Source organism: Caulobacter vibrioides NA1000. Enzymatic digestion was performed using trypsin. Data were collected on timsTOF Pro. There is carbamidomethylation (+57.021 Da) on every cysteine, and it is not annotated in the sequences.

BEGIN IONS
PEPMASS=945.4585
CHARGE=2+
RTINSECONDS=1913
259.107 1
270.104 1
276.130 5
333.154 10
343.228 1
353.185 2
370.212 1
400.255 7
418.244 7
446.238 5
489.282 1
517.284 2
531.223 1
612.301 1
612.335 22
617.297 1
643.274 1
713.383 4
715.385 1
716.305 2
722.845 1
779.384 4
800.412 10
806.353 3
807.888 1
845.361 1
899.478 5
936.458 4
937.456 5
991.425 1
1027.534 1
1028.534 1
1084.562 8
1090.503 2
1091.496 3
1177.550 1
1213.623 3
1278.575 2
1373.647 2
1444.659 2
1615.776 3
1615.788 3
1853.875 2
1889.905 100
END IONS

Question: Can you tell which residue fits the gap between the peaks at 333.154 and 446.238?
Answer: The gap equals 113.084 and corresponds to leucine or isoleucine (L/I), which has a residue mass of 113.084.

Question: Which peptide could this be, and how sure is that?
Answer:
* FQGLACEGQVSTPDGPVK (prob. 99%)

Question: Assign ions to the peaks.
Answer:
- 343.23: y3
- 400.26: y4
- 612.34: y6
- 713.38: y7
- 800.41: y8
- 899.48: y9
- 1027.53: y10
- 1084.56: y11
- 1213.62: y12
- 1373.65: y13
- 1444.66: y14
- 722.85: y14^2+
- 779.38: y15^2+
- 807.89: y16^2+
- 276.13: b2
- 333.15: b3
- 446.24: b4
- 517.28: b5
- 806.35: b7
- 991.43: b9
- 1090.50: b10
- 1177.55: b11
- 1278.58: b12
- 259.11: b2-NH3
- 845.36: b8-H2O
- 418.24: a4
- 489.28: a5
- 936.46: p-H2O^2+
- 1889.91: p
- 1028.53: y10 isotope

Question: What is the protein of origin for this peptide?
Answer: Peptidyl-tRNA hydrolase (pth, B8GZU8), residues 42 to 59.

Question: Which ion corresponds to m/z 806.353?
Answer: The peak at m/z 806.353 is b7: the first 7 residues (FQGLACE), charge 1+.

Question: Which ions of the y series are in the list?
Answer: y3, y4, y6, y7, y8, y9, y10, y11, y12, y13, y14, y15 and y16.